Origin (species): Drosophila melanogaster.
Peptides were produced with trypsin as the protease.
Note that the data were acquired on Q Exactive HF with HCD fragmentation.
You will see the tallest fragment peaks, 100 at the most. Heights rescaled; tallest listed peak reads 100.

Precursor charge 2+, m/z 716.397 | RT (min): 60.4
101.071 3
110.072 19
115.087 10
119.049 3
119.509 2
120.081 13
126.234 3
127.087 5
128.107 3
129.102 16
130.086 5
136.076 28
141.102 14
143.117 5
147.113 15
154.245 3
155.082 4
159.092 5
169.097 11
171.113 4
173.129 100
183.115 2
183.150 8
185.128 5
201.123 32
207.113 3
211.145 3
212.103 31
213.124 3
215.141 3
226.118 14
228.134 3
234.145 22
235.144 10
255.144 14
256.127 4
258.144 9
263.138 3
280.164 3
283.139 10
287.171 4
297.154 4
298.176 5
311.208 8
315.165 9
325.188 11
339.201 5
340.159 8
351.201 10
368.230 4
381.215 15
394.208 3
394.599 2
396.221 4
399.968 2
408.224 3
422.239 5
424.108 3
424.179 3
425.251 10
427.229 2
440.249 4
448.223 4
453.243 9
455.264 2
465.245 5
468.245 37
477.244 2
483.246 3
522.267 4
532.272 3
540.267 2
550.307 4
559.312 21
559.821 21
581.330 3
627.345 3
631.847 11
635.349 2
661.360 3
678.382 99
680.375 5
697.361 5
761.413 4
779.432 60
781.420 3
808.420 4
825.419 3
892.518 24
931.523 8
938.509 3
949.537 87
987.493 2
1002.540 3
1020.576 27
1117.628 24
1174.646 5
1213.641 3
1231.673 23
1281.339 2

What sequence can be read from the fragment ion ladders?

Converting the precursor at m/z 716.397 (2+) to neutral mass gives 1430.779 Da.

y ions in order from the C-terminus, measured from water plus a proton (19.018):
y1 147.113: +128.095 = K
y2 234.145: +87.032 = S
y3 381.215: +147.070 = F
y4 468.245: +87.030 = S
y5 581.330: +113.085 = L/I
y6 678.382: +97.052 = P
y7 779.432: +101.050 = T
y8 892.518: +113.086 = L/I
y9 949.537: +57.019 = G
y10 1020.576: +71.039 = A
y11 1117.628: +97.052 = P
y12 1174.646: +57.018 = G
y13 1231.673: +57.027 = G
Intact peptide (MH+) less the final y ion: 200.11 = perhaps L/I + S, or T + V (order unknown)

The b-ion series, read from the N-terminus, with a start of 1.007 (one proton):
b2 201.123: +200.116 = perhaps L/I + S, or T + V (order unknown)
b3 258.144: +57.021 = G
b4 315.165: +57.021 = G

Combined: <gap 200.116>GGPAGLTPLSFSK. These steps give only the mass of each gap. L is written for L/I.

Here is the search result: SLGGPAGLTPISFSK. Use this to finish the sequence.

200.116 = SL (calculated 200.116)
The peptide's calculated mass is 1430.777 Da.

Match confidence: very strong
Peak identities: 147.113 [y1], 234.145 [y2], 381.215 [y3], 468.245 [y4], 581.330 [y5], 678.382 [y6], 779.432 [y7], 892.518 [y8], 949.537 [y9], 1020.576 [y10], 1117.628 [y11], 559.312 [y11^2+], 1174.646 [y12], 1231.673 [y13], 201.123 [b2], 258.144 [b3], 315.165 [b4], 129.102 [y1-H2O], 130.086 [y1-NH3], 661.360 [y6-NH3], 761.413 [y7-H2O], 931.523 [y9-H2O], 550.307 [y11-H2O^2+], 183.115 [b2-H2O], 297.154 [b4-H2O], 394.208 [b5-H2O], 465.245 [b6-H2O], 522.267 [b7-H2O], 635.349 [b8-H2O], 173.129 [a2], 287.171 [a4], 127.087 [GP-CO internal], 141.102 [PA-CO internal], 143.117 [LG-CO internal], 155.082 [GP internal], 169.097 [PA internal], 171.113 [LG internal], 183.150 [PI-CO internal], 211.145 [PI internal], 212.103 [GGP internal], 215.141 [LT internal], 226.118 [GPA internal], 228.134 [LGG internal], 280.164 [PIS-H2O internal], 283.139 [GGPA internal], 298.176 [PIS internal], 325.188 [LGGP internal], 339.201 [PAGL internal], 440.249 [PAGLT internal], 120.081 [imm F]